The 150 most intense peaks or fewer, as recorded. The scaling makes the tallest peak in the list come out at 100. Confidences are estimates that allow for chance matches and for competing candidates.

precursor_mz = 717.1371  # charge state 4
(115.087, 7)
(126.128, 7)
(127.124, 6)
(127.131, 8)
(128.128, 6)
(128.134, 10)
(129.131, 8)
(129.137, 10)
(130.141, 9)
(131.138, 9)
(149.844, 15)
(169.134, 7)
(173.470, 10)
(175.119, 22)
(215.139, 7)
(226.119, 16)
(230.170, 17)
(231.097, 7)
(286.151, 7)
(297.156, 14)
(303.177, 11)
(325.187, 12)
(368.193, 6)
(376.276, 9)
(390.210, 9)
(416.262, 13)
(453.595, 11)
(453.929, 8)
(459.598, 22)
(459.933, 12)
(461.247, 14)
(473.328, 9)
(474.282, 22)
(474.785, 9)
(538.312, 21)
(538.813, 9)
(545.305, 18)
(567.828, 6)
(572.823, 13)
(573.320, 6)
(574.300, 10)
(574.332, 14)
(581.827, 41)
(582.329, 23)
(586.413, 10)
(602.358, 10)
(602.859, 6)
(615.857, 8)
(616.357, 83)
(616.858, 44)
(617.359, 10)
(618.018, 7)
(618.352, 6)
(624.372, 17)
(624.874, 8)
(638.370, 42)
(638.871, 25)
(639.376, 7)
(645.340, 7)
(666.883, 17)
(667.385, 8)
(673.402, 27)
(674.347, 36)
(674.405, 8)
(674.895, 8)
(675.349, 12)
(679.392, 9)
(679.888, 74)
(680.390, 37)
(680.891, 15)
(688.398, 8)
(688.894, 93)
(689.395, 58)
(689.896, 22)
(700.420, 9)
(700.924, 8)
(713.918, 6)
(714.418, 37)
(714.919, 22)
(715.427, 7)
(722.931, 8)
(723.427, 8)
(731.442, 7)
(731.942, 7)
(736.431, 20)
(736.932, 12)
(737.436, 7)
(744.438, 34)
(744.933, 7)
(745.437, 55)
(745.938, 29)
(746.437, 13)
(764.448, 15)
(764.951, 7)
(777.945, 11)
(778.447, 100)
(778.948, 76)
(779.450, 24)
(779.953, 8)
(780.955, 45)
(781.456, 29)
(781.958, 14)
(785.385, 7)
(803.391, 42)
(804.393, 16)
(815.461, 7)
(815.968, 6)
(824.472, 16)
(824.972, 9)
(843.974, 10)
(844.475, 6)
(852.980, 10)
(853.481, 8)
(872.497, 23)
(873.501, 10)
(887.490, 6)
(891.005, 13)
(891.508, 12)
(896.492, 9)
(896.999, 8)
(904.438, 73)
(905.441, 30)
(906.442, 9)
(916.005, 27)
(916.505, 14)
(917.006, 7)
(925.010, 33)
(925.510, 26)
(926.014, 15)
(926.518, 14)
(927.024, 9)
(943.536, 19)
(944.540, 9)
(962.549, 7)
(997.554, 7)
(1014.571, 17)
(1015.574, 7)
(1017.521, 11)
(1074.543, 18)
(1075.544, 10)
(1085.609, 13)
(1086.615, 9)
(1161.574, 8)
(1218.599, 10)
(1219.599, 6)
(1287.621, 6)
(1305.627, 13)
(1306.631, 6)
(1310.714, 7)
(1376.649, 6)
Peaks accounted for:
175.119 → y1
303.177 → y2
416.262 → y3
545.305 → y4
674.347 → y5
803.391 → y6
904.438 → y7
1017.521 → y8
1074.543 → y9
1161.574 → y10
1218.599 → y11
1305.627 → y12
474.282 → b5^2+
538.312 → b6^2+
581.827 → b7^2+
638.370 → b8^2+
688.894 → b9^2+
745.437 → b10^2+
780.955 → b11^2+
824.472 → b12^2+
852.980 → b13^2+
896.492 → b14^2+
925.010 → b15^2+
286.151 → y2-17
785.385 → y6-18
1287.621 → y12-18
572.823 → b7-18^2+
679.888 → b9-18^2+
736.431 → b10-18^2+
815.461 → b12-18^2+
843.974 → b13-18^2+
887.490 → b14-18^2+
916.005 → b15-18^2+
215.139 → int IT
231.097 → int TE
230.170 → tag ion
126.128 → reporter
127.124 → reporter
127.131 → reporter
128.128 → reporter
128.134 → reporter
129.131 → reporter
129.137 → reporter
130.141 → reporter
131.138 → reporter
474.785 → b5^2+ isotope
538.813 → b6^2+ isotope
573.320 → b7-18^2+ isotope
582.329 → b7^2+ isotope
638.871 → b8^2+ isotope
639.376 → b8^2+ 2nd isotope
675.349 → y5 isotope
680.390 → b9-18^2+ isotope
680.891 → b9-18^2+ 2nd isotope
689.395 → b9^2+ isotope
689.896 → b9^2+ 2nd isotope
736.932 → b10-18^2+ isotope
737.436 → b10-18^2+ 2nd isotope
745.938 → b10^2+ isotope
746.437 → b10^2+ 2nd isotope
781.456 → b11^2+ isotope
781.958 → b11^2+ 2nd isotope
804.393 → y6 isotope
815.968 → b12-18^2+ isotope
824.972 → b12^2+ isotope
844.475 → b13-18^2+ isotope
853.481 → b13^2+ isotope
896.999 → b14^2+ isotope
905.441 → y7 isotope
906.442 → y7 2nd isotope
916.505 → b15-18^2+ isotope
917.006 → b15-18^2+ 2nd isotope
925.510 → b15^2+ isotope
926.014 → b15^2+ 2nd isotope
926.518 → b15^2+ 3rd isotope
1075.544 → y9 isotope
1219.599 → y11 isotope
1306.631 → y12 isotope
Best hit: [TMT6plex]-STGK[TMT6plex]DQSITIASGSGLTEEEIQR
How sure: 0.99
Modifications: a TMT 6/10/11-plex tag on the N-terminus and a TMT 6/10/11-plex tag on K4
Chemical formula: C114[13C]8H207N31[15N]2O45
Mass error: +2.1 ppm
Bond coverage: 18 of 22
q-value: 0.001
Protein: Iron-sulfur cluster biogenesis chaperone, mitochondrial (CTHT_0033740, G0S5V3)
Organism: Chaetomium thermophilum
Measured neutral mass: 2864.519 Da
Order not fixed by the main ion series: S1-D5

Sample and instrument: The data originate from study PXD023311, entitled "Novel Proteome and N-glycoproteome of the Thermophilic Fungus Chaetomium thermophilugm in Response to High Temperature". The material is from Thermochaetoides thermophila. Recorded for this sample: strain: CGMCC 3.17990; material: mycelium; medium: CCM medium; time: 3 days growth; temperature: 30, 50 and 55 °C mixed in one TMT set; fraction: 4. The proteins underwent trypsin digestion. Instrument: Q Exactive Plus (fragmentation by HCD).